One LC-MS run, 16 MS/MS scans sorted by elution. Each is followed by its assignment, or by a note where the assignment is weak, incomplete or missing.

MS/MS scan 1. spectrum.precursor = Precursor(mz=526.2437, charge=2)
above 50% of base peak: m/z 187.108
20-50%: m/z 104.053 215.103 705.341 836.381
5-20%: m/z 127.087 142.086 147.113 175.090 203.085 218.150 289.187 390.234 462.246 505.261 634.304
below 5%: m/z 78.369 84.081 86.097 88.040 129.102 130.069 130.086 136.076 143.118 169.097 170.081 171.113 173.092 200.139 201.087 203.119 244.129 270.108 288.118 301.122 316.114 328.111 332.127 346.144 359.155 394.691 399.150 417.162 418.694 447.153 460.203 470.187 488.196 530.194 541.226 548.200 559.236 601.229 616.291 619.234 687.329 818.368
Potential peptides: {"DVMAEDTAAK picked at isotope +1": "99%"}
Molecular formula: C42H71N11O18S
Peak assignments: 84.08 [imm K-NH3]; 88.04 [a1]; 104.05 [imm M]; 129.10 [y1-H2O]; 130.09 [y1-NH3]; 147.11 [y1]; 173.09 [TA internal]; 175.09 [MA-CO internal]; 187.11 [a2]; 200.14 [y2-H2O]; 201.09 [AE internal]; 203.09 [MA internal]; 215.10 [b2]; 218.15 [y2]; 244.13 [y5-H2O²⁺]; 270.11 [DTA-H2O internal]; 288.12 [DTA internal]; 289.19 [y3]; 316.11 [AED internal]; 332.13 [MAE internal]; 346.14 [b3]; 359.16 [DTAA internal]; 390.23 [y4]; 417.16 [AEDT internal]; 418.69 [y8²⁺]; 447.15 [MAED internal]; 505.26 [y5]; 616.29 [y6-H2O]; 634.30 [y6]; 687.33 [y7-H2O]; 705.34 [y7]; 818.37 [y8-H2O]; 836.38 [y8]

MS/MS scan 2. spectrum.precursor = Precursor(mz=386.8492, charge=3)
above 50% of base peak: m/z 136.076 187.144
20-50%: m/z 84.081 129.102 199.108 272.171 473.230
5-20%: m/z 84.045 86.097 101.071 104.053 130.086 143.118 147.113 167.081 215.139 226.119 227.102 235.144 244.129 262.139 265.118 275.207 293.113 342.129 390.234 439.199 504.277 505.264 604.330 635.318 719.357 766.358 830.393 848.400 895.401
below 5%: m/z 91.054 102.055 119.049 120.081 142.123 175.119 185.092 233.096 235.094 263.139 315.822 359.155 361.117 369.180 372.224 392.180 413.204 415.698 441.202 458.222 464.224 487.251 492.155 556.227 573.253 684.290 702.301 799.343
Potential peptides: {"VYEMMNDKK picked at isotope +1": "99%"}
Molecular formula: C49H80N12O16S2
Peak assignments: 84.05 [imm E-H2O]; 84.08 [imm K-NH3]; 102.06 [imm E]; 104.05 [imm M]; 129.10 [y1-H2O]; 130.09 [y1-NH3]; 136.08 [imm Y]; 147.11 [y1]; 235.14 [a2]; 244.13 [y4-NH3²⁺]; 263.14 [b2]; 275.21 [y2]; 361.12 [MND internal]; 372.22 [y3-H2O]; 390.23 [y3]; 392.18 [b3]; 439.20 [y7-H2O²⁺]; 487.25 [y4-NH3]; 492.16 [MMND internal]; 504.28 [y4]; 635.32 [y5]; 766.36 [y6]; 895.40 [y7]

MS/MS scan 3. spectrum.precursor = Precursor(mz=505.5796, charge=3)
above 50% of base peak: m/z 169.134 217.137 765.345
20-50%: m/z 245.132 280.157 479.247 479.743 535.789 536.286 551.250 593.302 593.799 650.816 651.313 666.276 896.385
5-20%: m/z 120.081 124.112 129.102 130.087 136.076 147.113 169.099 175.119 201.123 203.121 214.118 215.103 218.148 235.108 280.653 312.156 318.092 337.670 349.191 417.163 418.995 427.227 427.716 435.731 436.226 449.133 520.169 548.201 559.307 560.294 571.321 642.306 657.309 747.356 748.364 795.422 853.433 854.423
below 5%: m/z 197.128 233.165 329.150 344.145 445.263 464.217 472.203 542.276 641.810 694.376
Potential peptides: {"GGVDDLSPVDN(+0.98)NRR": "45%", "GGVDDLSPVDNN(+0.98)RR": "5%"}
Peak assignments for the leading candidate: 175.12 [y1]; 214.12 [b3]; 280.65 [y4²⁺]; 312.16 [PVD internal]; 329.15 [b4]; 344.15 [DDL internal]; 427.23 [y7-H2O²⁺]; 427.72 [y7-NH3²⁺]; 436.23 [y7²⁺]; 445.26 [y3]; 479.74 [y8²⁺]; 536.29 [y9²⁺]; 560.29 [y4]; 593.80 [y10²⁺]; 642.31 [y11-H2O²⁺]; 651.31 [y11²⁺]; 657.31 [y5-H2O]; 853.43 [y7-H2O]; 854.42 [y7-NH3]

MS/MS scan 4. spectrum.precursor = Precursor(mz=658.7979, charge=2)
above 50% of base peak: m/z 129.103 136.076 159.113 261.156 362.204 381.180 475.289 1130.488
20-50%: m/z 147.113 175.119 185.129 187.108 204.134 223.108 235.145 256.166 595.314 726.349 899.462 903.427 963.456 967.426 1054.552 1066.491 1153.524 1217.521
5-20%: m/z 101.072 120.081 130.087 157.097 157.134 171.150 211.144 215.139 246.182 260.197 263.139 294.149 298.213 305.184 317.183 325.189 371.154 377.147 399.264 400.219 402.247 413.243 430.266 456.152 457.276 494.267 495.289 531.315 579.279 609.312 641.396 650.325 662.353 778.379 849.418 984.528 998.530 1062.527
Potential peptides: {"VSYN(-17.03)GSMTISM(+15.99)K": "70%"}
Peak assignments: 129.10 [y1-H2O]; 130.09 [y1-NH3]; 136.08 [imm Y]; 147.11 [y1]; 159.11 [a2]; 187.11 [b2]; 294.15 [y2]; 317.18 [y3-CH4SO]; 377.15 [GSMT internal]; 381.18 [y3]; 430.27 [y4-CH4SO]; 494.27 [y4]; 531.32 [y5-CH4SO]; 595.31 [y5]; 662.35 [y6-CH4SO]; 726.35 [y6]; 903.43 [y9-CH4SO]; 967.43 [y9]; 1066.49 [y10-CH4SO]; 1130.49 [y10]; 1153.52 [y11-CH4SO]; 1217.52 [y11]

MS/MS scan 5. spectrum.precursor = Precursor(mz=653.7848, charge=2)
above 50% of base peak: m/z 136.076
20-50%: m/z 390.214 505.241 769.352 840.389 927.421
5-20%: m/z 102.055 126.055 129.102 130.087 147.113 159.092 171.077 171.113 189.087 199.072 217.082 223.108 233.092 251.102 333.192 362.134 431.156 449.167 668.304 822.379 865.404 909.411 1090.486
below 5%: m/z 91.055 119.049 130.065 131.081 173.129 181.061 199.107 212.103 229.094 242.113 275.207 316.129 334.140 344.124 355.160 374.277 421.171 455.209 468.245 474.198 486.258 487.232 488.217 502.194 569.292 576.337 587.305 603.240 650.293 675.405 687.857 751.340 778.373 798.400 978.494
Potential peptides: {"ESYSATYN(+0.98)GWK": "99%"}
Molecular formula: C59H79N13O21
Peak assignments: 102.06 [a1]; 129.10 [y1-H2O]; 130.09 [y1-NH3]; 136.08 [imm Y]; 147.11 [y1]; 159.09 [imm W]; 189.09 [a2]; 199.07 [b2-H2O]; 217.08 [b2]; 223.11 [SY-CO internal]; 233.09 [SY-H2O internal]; 251.10 [SY internal]; 333.19 [y2]; 362.13 [b3-H2O]; 390.21 [y3]; 449.17 [b4-H2O]; 455.21 [y8-H2O²⁺]; 487.23 [y4-H2O]; 488.22 [y4-NH3]; 505.24 [y4]; 668.30 [y5]; 751.34 [y6-H2O]; 769.35 [y6]; 822.38 [y7-H2O]; 840.39 [y7]; 909.41 [y8-H2O]; 927.42 [y8]; 1090.49 [y9]

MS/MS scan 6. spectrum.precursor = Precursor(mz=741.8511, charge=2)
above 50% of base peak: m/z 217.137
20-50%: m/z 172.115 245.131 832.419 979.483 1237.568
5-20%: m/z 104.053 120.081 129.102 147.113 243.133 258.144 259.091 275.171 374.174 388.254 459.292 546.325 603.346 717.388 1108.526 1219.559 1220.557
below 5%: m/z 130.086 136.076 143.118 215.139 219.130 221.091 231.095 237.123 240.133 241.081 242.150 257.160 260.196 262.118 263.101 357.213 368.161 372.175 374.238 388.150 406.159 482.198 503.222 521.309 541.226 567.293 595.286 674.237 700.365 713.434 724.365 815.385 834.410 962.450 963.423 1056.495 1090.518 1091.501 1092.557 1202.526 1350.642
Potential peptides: {"MIEEFDNGSALQK picked at isotope +1": "99%"}
Molecular formula: C63H100N16O23S
Peak assignments: 104.05 [imm M]; 120.08 [imm F]; 129.10 [y1-H2O]; 130.09 [y1-NH3]; 147.11 [y1]; 215.14 [IE-CO internal]; 217.14 [a2]; 231.10 [EE-CO internal]; 241.08 [EE-H2O internal]; 242.15 [LQ internal]; 243.13 [IE internal]; 245.13 [b2]; 257.16 [y2-H2O]; 258.14 [y2-NH3]; 259.09 [EE internal]; 263.10 [FD internal]; 275.17 [y2]; 372.18 [IEE internal]; 374.17 [b3]; 388.15 [EEF-H2O internal]; 388.25 [y3]; 406.16 [EEF internal]; 459.29 [y4]; 546.33 [y5]; 603.35 [y6]; 700.37 [y7-NH3]; 717.39 [y7]; 815.39 [y8-NH3]; 832.42 [y8]; 962.45 [y9-NH3]; 979.48 [y9]; 1090.52 [y10-H2O]; 1091.50 [y10-NH3]; 1108.53 [y10]; 1219.56 [y11-H2O]; 1220.56 [y11-H2O M+1]; 1237.57 [y11]; 1350.64 [y12]

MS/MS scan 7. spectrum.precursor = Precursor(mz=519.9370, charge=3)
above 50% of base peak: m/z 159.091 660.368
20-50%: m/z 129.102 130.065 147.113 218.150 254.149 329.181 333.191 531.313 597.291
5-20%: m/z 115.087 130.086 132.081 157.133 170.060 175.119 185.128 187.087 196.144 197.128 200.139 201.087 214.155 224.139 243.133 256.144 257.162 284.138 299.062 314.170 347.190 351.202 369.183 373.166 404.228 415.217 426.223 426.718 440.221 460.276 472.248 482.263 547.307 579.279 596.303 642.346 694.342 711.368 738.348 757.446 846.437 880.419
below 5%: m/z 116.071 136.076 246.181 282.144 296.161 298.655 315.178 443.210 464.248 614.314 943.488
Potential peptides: {"QLKEDPWEAIEAK picked at isotope +1": "99%"}
Molecular formula: C70H109N17O23
Peak assignments: 129.10 [y1-H2O]; 130.09 [y1-NH3]; 147.11 [y1]; 157.13 [AI-CO internal]; 159.09 [imm W]; 185.13 [AI internal]; 200.14 [y2-H2O]; 201.09 [EA internal]; 214.16 [a2]; 218.15 [y2]; 224.14 [b2-H2O]; 243.13 [IE internal]; 256.14 [PW-CO internal]; 284.14 [PW internal]; 296.16 [EAI-H2O internal]; 298.66 [b5-H2O²⁺]; 314.17 [EAI internal]; 329.18 [y3-H2O]; 347.19 [y3]; 440.22 [b7-H2O²⁺]; 443.21 [EAIE internal]; 460.28 [y4]; 472.25 [y8²⁺]; 482.26 [b4-NH3]; 531.31 [y5]; 596.30 [b5-H2O]; 597.29 [b5-NH3]; 614.31 [b5]; 642.35 [y6-H2O]; 694.34 [b6-NH3]; 711.37 [b6]; 846.44 [y7]; 880.42 [b7-NH3]; 943.49 [y8]

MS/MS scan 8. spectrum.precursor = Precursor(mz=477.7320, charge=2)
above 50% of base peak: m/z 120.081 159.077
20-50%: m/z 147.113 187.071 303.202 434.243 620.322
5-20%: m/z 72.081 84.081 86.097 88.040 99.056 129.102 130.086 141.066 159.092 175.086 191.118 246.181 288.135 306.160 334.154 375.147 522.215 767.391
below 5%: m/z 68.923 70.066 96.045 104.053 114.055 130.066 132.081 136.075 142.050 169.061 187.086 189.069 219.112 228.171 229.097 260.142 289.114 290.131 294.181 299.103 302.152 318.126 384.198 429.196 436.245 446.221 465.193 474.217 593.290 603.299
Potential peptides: {"DAFWMGVK picked at isotope +1": "99%"}
Molecular formula: C45H64N10O11S
Peak assignments: 72.08 [imm V]; 84.08 [imm K-NH3]; 88.04 [a1]; 104.05 [imm M]; 120.08 [imm F]; 129.10 [y1-H2O]; 130.09 [y1-NH3]; 147.11 [y1]; 159.08 [a2]; 159.09 [imm W]; 169.06 [b2-H2O]; 187.07 [b2]; 189.07 [MG internal]; 191.12 [AF-CO internal]; 219.11 [AF internal]; 228.17 [y2-H2O]; 246.18 [y2]; 288.14 [MGV internal]; 290.13 [WM-CO internal]; 302.15 [y5-NH3²⁺]; 303.20 [y3]; 306.16 [FW-CO internal]; 318.13 [WM internal]; 334.15 [FW internal]; 375.15 [WMG internal]; 384.20 [y6²⁺]; 434.24 [y4]; 465.19 [FWM internal]; 474.22 [WMGV internal]; 522.22 [FWMG internal]; 603.30 [y5-NH3]; 620.32 [y5]; 767.39 [y6]

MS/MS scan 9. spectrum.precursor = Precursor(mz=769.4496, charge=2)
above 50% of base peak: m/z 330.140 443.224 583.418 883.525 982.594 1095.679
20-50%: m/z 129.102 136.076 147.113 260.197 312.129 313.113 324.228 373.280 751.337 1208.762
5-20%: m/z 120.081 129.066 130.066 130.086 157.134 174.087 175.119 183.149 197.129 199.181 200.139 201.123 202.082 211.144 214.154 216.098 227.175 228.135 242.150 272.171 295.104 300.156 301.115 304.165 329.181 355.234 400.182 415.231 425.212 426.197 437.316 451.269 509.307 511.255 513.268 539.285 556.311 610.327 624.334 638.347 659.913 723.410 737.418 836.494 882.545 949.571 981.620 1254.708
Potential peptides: {"NSQLLVN(+0.98)GQPILIK": "95%"}
Molecular formula: C69H120N18O21
Peak assignments: 129.10 [y1-H2O]; 130.09 [y1-NH3]; 147.11 [y1]; 174.09 [a2]; 183.15 [PI-CO internal]; 199.18 [LL-CO internal]; 202.08 [b2]; 211.14 [PI internal]; 214.15 [QL-CO internal]; 216.10 [SQ internal]; 227.18 [LL internal]; 242.15 [QL internal]; 260.20 [y2]; 301.12 [N(+0.98)GQ internal]; 312.13 [b3-H2O]; 313.11 [b3-NH3]; 324.23 [PIL internal]; 329.18 [SQL internal]; 330.14 [b3]; 355.23 [QLL internal]; 373.28 [y3]; 400.18 [VN(+0.98)GQ internal]; 415.23 [a4]; 425.21 [b4-H2O]; 426.20 [b4-NH3]; 443.22 [b4]; 539.29 [b5-NH3]; 556.31 [b5]; 583.42 [y5]; 638.35 [b6-NH3]; 883.53 [y8]; 982.59 [y9]; 1095.68 [y10]; 1208.76 [y11]

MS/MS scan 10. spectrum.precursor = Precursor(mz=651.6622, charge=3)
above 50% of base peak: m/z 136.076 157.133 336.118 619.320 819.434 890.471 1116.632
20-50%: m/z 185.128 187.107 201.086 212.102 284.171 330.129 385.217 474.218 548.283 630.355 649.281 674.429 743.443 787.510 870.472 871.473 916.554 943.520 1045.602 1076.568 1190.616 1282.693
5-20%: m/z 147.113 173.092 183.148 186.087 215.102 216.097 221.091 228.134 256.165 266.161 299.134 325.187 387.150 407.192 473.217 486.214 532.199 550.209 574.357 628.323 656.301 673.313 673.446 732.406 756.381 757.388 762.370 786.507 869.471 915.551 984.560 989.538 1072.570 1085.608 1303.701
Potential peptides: {"YGDVDVINSVASIAYTHK picked at isotope +1": "99%"}
Molecular formula: C87H134N22O29
Peak assignments: 136.08 [imm Y]; 147.11 [y1]; 157.13 [IA-CO internal]; 185.13 [IA internal]; 187.11 [SV internal]; 215.10 [DV internal]; 221.09 [b2]; 228.13 [IN internal]; 266.16 [y2-H2O]; 284.17 [y2]; 330.13 [DVD internal]; 336.12 [b3]; 385.22 [y3]; 387.15 [GDVD internal]; 473.22 [AYTH internal]; 532.20 [b5-H2O]; 548.28 [y4]; 550.21 [b5]; 619.32 [y5]; 649.28 [b6]; 732.41 [y6]; 762.37 [b7]; 819.43 [y7]; 890.47 [y8]; 989.54 [y9]; 1076.57 [y10]; 1190.62 [y11]; 1303.70 [y12]

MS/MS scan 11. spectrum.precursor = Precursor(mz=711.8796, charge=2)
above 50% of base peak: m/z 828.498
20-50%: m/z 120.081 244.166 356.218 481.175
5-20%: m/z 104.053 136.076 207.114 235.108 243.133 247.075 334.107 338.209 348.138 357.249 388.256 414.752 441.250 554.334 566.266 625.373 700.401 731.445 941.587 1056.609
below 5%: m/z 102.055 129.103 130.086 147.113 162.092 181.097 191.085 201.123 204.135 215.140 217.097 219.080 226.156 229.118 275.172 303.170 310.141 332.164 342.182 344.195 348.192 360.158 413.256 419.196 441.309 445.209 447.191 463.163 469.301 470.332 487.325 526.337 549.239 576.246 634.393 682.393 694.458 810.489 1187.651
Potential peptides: {"FSMDIPPFVIAGK picked at isotope +1": "99%"}
Molecular formula: C68H104N14O17S
Peak assignments: 104.05 [imm M]; 120.08 [imm F]; 129.10 [y1-H2O]; 130.09 [y1-NH3]; 147.11 [y1]; 191.09 [SM-CO internal]; 201.12 [DI-CO internal]; 204.14 [y2]; 207.11 [a2]; 217.10 [b2-H2O]; 219.08 [SM internal]; 229.12 [DI internal]; 235.11 [b2]; 247.08 [MD internal]; 275.17 [y3]; 334.11 [SMD internal]; 342.18 [PPF internal]; 344.20 [PFV internal]; 348.14 [b3-H2O]; 360.16 [MDI internal]; 388.26 [y4]; 414.75 [y8²⁺]; 441.25 [PPFV internal]; 447.19 [SMDI internal]; 463.16 [b4-H2O]; 481.18 [b4]; 487.33 [y5]; 554.33 [PPFVI internal]; 576.25 [b5-H2O]; 625.37 [PPFVIA internal]; 634.39 [y6]; 731.45 [y7]; 828.50 [y8]; 941.59 [y9]; 1056.61 [y10]; 1187.65 [y11]

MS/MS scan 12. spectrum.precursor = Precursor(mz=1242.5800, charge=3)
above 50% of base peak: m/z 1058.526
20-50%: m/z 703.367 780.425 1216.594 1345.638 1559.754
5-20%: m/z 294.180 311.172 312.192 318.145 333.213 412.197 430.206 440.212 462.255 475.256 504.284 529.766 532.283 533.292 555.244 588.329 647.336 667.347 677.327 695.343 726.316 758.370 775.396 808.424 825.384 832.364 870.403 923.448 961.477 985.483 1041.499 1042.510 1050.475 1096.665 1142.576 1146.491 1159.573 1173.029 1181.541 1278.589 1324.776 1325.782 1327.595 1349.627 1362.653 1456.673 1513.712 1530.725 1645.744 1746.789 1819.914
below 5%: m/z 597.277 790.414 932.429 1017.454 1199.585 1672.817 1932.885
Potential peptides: {"GYPITYIDPVNEPAFNWTDGQEGTPWQNAEVSK picked at isotope +2": "98%"}
Molecular formula: C169H239N41O55
Peak assignments: 294.18 [PIT-H2O internal]; 311.17 [PVN internal]; 312.19 [PIT internal]; 318.15 [b3]; 333.21 [y3]; 412.20 [PWQ internal]; 430.21 [PAFN internal]; 440.21 [PVNE internal]; 462.26 [y4]; 475.26 [YPIT internal]; 529.77 [y9²⁺]; 533.29 [y5]; 597.28 [PWQNA internal]; 647.34 [y6]; 667.35 [a6]; 677.33 [b6-H2O]; 695.34 [b6]; 703.37 [PITYID internal]; 726.32 [PWQNAE internal]; 758.37 [y7-NH3]; 775.40 [y7]; 780.43 [a7]; 790.41 [b7-H2O]; 808.42 [b7]; 923.45 [b8]; 961.48 [y8]; 1041.50 [y9-NH3]; 1042.51 [y9-NH3 M+1]; 1058.53 [y9]; 1159.57 [y10]; 1173.03 [y21-NH3²⁺]; 1181.54 [y21²⁺]; 1216.59 [y11]; 1345.64 [y12]; 1362.65 [b12]; 1456.67 [y13-NH3]; 1513.71 [b14-NH3]; 1645.74 [y15]; 1746.79 [y16]; 1932.89 [y17]

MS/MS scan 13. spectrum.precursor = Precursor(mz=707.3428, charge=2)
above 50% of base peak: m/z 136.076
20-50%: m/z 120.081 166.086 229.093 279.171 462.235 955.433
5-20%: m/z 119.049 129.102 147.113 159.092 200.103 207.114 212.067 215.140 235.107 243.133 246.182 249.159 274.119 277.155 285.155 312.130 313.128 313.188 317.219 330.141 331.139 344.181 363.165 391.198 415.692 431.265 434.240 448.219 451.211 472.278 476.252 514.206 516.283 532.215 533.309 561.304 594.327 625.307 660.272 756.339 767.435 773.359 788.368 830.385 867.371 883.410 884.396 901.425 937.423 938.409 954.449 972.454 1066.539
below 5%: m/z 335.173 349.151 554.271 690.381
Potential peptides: {"NNTW(+15.99)QIGAAYLF": "90%"}
Molecular formula: C66H92N16O19
Peak assignments: 120.08 [imm F]; 136.08 [imm Y]; 159.09 [imm W]; 166.09 [y1]; 200.10 [GAA internal]; 207.11 [AY-CO internal]; 212.07 [b2-NH3]; 229.09 [b2]; 235.11 [AY internal]; 249.16 [YL-CO internal]; 277.16 [YL internal]; 279.17 [y2]; 312.13 [b3-H2O]; 313.19 [IGAA internal]; 330.14 [b3]; 331.14 [W(+15.99)Q internal]; 363.17 [GAAY internal]; 514.21 [b4-H2O]; 532.22 [b4]; 660.27 [b5]; 756.34 [b6-NH3]; 773.36 [b6]; 830.39 [b7]; 883.41 [b8-H2O]; 884.40 [b8-NH3]; 901.43 [b8]; 954.45 [b9-H2O]; 955.43 [b9-NH3]; 972.45 [b9]

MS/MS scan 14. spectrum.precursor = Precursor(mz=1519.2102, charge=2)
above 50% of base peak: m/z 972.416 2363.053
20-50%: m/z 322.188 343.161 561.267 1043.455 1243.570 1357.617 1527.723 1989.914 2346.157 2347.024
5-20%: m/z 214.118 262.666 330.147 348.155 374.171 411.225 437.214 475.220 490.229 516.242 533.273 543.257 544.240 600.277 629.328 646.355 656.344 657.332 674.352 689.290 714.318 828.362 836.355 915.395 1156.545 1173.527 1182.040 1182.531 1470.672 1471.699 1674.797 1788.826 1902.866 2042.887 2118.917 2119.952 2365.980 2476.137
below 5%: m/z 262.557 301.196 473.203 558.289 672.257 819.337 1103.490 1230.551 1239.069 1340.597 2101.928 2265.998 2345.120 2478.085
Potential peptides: {"NVEFALPFESNNFGLNSLAGSNNYDFR picked at isotope +1": "99%"}
Molecular formula: C136H194N36O44
Peak assignments: 214.12 [b2]; 322.19 [y2]; 330.15 [EFA-H2O internal]; 343.16 [b3]; 348.16 [EFA internal]; 374.17 [PFE internal]; 437.21 [y3]; 473.20 [b4-NH3]; 490.23 [b4]; 533.27 [a5]; 543.26 [b5-H2O]; 544.24 [b5-NH3]; 561.27 [b5]; 600.28 [y4]; 646.36 [a6]; 656.34 [b6-H2O]; 657.33 [b6-NH3]; 674.35 [b6]; 689.29 [PFESNN internal]; 714.32 [y5]; 828.36 [y6]; 915.40 [y7]; 972.42 [y8]; 1043.46 [y9]; 1156.55 [y10]; 1173.53 [y21-NH3²⁺]; 1182.04 [y21²⁺]; 1243.57 [y11]; 1340.60 [y12-NH3]; 1357.62 [y12]; 1527.72 [y14]; 1674.80 [y15]; 1788.83 [y16]; 1902.87 [y17]; 1989.91 [y18]; 2101.93 [y19-NH3]; 2118.92 [y19]; 2266.00 [y20]; 2363.05 [y21]; 2476.14 [y22]

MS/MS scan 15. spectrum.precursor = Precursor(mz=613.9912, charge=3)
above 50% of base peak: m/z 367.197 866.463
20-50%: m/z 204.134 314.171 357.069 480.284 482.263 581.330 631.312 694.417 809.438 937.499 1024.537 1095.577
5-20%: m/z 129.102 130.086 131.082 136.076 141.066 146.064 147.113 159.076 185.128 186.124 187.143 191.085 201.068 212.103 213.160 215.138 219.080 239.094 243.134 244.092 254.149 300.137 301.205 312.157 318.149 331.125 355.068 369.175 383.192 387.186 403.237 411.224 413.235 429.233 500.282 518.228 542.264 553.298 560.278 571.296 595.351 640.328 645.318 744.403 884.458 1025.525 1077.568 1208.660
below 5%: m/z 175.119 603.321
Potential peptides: {"MSVIEAIASAGDLTIYGK picked at isotope +1": "99%"}
Molecular formula: C81H135N19O27S
Peak assignments: 129.10 [y1-H2O]; 130.09 [y1-NH3]; 131.08 [AS-CO internal]; 136.08 [imm Y]; 141.07 [AS-H2O internal]; 147.11 [y1]; 159.08 [AS internal]; 185.13 [AI internal]; 186.12 [y2-H2O]; 187.14 [LT-CO internal]; 191.09 [a2]; 201.07 [b2-H2O]; 204.13 [y2]; 213.16 [VI internal]; 215.14 [LT internal]; 219.08 [b2]; 243.13 [IE internal]; 244.09 [AGD internal]; 300.14 [b3-H2O]; 314.17 [IEA internal]; 318.15 [b3]; 331.13 [SAGD internal]; 367.20 [y3]; 387.19 [GDLT internal]; 429.23 [SVIE internal]; 480.28 [y4]; 542.26 [b5-H2O]; 560.28 [b5]; 581.33 [y5]; 603.32 [a6]; 631.31 [b6]; 694.42 [y6]; 744.40 [b7]; 809.44 [y7]; 866.46 [y8]; 884.46 [b9-H2O]; 937.50 [y9]; 1024.54 [y10]; 1077.57 [y11-H2O]; 1095.58 [y11]; 1208.66 [y12]

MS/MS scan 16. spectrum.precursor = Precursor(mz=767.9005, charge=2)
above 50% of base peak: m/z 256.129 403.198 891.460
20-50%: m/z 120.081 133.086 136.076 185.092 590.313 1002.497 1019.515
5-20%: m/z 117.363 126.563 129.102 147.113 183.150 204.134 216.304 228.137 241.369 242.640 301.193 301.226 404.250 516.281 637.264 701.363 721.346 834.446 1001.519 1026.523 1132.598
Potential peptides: {"(+27.99)-GVAFIQGLMGESIGK": "90%"}
Molecular formula: C68H111N17O21S
Peak assignments: 120.08 [imm F]; 129.10 [y1-H2O]; 147.11 [y1]; 185.09 [b2]; 204.13 [y2]; 228.14 [a3]; 256.13 [b3]; 403.20 [b4]; 404.25 [y4]; 516.28 [b5]; 590.31 [y6]; 701.36 [b7]; 721.35 [y7]; 834.45 [y8]; 891.46 [y9]; 1001.52 [y10-H2O]; 1002.50 [b10]; 1019.52 [y10]; 1132.60 [y11]

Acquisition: Organism(s): Segatella baroniae B14. Enzyme used for proteolysis: trypsin. Instrument = Q Exactive HF; fragmentation = HCD.